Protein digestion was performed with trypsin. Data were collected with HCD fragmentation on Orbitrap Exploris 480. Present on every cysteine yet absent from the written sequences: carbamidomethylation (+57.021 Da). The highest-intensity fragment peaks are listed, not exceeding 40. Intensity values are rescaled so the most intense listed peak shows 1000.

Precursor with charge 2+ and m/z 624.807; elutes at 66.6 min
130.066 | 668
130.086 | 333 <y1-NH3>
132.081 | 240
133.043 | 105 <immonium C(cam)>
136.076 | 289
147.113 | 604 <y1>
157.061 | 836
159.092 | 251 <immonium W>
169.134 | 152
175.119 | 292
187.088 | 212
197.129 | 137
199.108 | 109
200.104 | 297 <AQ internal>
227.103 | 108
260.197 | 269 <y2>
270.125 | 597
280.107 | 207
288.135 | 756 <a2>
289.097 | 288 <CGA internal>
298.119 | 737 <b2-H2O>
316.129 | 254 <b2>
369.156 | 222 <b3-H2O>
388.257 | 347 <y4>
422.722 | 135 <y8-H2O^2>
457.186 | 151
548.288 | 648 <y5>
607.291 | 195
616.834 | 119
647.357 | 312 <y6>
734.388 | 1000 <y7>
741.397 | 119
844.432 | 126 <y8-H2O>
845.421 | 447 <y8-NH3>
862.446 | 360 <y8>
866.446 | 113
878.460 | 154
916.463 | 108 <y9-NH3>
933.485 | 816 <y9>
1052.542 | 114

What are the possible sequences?
EWAQSVCGALK (very high, 99%)

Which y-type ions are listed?
y1, y2, y4, y5, y6, y7, y8 and y9.